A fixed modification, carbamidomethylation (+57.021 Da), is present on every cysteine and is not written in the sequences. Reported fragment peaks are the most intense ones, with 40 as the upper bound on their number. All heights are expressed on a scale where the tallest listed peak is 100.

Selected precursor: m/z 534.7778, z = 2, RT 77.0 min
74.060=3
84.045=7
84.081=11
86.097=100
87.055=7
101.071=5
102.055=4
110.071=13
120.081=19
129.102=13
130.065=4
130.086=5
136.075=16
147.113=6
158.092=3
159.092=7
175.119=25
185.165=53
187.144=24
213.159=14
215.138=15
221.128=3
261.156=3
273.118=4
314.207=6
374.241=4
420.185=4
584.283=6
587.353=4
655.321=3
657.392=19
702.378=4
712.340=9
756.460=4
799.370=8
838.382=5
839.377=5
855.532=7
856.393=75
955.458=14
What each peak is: 86.10 (Imm-L/I) | 120.08 (Imm-F) | 158.09 (y1-17) | 175.12 (y1) | 185.17 (a2) | 213.16 (b2) | 273.12 (y2-17) | 420.19 (y3-17) | 584.28 (y4) | 655.32 (y5) | 712.34 (y6) | 799.37 (y7) | 838.38 (y8-18) | 856.39 (y8) | 955.46 (y9)
Peptide candidates:
1. IVGSGAFFDR (prob. 99%)
Modifications: none | Theoretical neutral mass: 1067.5400 Da | Precursor error: +1.0 ppm | Explained intensity: 64% | Bonds covered: 7 of 9 | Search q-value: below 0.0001 | Protein match: GPR158/179 extracellular domain-containing protein (MEDL_33437, A0A8S3SHR1) | Protein positions: 559-568 | Species: Mytilus edulis | Neutral mass: 1067.541 Da

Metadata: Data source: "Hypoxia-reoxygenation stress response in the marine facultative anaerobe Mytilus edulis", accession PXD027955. Origin (species): Mytilus edulis. Sample details: material: digestive gland mitochondria; extract: phosphoprotein enrichment; treatment: normoxic control. The peptides result from digestion with trypsin. The mass spectrometer was Q Exactive.